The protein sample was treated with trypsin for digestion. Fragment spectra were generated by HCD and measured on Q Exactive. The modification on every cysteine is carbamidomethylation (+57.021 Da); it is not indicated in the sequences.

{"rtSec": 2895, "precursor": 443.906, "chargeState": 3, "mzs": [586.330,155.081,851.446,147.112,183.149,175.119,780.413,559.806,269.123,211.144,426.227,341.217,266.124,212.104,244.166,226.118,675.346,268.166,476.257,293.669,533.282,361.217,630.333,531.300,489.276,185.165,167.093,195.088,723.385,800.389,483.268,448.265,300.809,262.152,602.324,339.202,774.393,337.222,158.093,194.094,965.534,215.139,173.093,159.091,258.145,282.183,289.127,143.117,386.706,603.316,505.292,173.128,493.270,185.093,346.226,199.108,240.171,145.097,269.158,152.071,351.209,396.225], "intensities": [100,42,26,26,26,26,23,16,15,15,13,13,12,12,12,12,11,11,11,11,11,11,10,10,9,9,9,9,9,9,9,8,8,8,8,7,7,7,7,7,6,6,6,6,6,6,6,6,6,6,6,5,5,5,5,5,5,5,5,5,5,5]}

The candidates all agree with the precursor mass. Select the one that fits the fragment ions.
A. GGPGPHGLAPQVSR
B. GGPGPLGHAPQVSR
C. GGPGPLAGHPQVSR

GGPGPLAGHPQVSR (C). Ion matches (b and y): 10 for A, 12 for B and 14 for C.

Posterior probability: 99%
Annotation: 175.119 = y1, 262.152 = y2, 361.217 = y3, 489.276 = y4, 586.330 = y5, 293.669 = y5 2+, 723.385 = y6, 780.413 = y7, 851.446 = y8, 426.227 = y8 2+, 531.300 = y10 2+, 559.806 = y11 2+, 212.104 = b3, 269.123 = b4, 158.093 = y1-NH3, 194.094 = b3-H2O, 155.081 = internal GP, 167.093 = internal GH-CO, 183.149 = internal PL-CO, 195.088 = internal GH, 211.144 = internal PL, 226.118 = internal PQ, 266.124 = internal AGH, 268.166 = internal GPL, 282.183 = internal PLA, 339.202 = internal GPLA, 476.257 = internal PLAGH